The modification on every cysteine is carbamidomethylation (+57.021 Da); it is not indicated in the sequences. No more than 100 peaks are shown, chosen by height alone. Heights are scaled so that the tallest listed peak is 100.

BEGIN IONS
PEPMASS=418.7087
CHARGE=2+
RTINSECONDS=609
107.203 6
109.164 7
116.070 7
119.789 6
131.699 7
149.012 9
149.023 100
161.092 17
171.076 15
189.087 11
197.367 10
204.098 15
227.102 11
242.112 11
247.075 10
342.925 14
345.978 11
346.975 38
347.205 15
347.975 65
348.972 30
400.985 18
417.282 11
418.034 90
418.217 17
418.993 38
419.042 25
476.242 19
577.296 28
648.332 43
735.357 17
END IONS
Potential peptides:
* TSATEATR (confidence 99%)
Formula: C32H57N11O15; Monoisotopic mass: 835.4036 Da; Explained intensity: 24%; Bond coverage: 5 of 7; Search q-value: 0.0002; Source protein: Chemotaxis protein CheW (VC_1402, Q9KS58); Order not shown by the fragments: A6-R8
What each peak is:
347.205,y3 +ATR
476.242,y4 +E
577.296,y5 +T
648.332,y6 +A
735.357,y7 +S
189.087,b2 +TS
171.076,b2-H2O
242.112,b3-H2O
161.092,a2

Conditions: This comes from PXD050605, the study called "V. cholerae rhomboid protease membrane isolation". The sample analysed here came from Vibrio cholerae O1 biovar El Tor str. N16961. The sample: strain: N16961; material: membrane fraction; fraction: gel band 10. Proteins were proteolysed with trypsin. MS used: Orbitrap Fusion Lumos.